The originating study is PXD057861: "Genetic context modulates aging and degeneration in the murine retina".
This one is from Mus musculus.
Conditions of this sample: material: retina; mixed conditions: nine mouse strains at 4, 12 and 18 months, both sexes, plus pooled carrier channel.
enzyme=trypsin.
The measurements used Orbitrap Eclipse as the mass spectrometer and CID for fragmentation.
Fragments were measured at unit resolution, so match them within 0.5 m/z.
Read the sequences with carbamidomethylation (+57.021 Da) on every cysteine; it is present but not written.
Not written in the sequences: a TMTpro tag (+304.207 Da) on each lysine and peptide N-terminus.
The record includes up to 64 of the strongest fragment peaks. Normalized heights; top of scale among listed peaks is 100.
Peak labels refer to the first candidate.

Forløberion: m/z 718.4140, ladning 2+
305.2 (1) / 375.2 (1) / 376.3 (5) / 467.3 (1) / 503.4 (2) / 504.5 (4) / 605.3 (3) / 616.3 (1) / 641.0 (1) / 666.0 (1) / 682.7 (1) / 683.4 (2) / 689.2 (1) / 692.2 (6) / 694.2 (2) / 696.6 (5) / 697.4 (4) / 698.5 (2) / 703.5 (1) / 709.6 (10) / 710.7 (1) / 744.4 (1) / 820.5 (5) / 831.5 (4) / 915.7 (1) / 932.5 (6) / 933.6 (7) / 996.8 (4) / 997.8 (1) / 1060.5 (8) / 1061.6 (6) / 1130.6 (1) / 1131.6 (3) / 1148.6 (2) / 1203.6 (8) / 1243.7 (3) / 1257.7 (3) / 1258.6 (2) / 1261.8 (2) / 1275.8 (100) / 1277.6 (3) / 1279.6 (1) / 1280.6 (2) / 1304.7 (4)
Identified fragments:
ion	m/z
y_7+	831.5
y_8+	932.5
y_9+	1060.5
b_1+	376.3
b_2+	504.5
b_3+	605.3
b_5+	820.5
b_6+	933.6
b_7+	1061.6
b_8+	1148.6
b_9+	1261.8
b_8-H2O+	1130.6
b_8-NH3+	1131.6
b_9-H2O+	1243.7
prec-H2O++	709.6
Peptide matches:
1) AQTSQIQSIR	99%
Modified residues: only the fixed ones
Theoretical neutral mass: 1434.8115 Da
Precursor mass error: +1.3 ppm
Bonds covered: 8 of 9
Residues whose order the peaks leave open: S4-Q5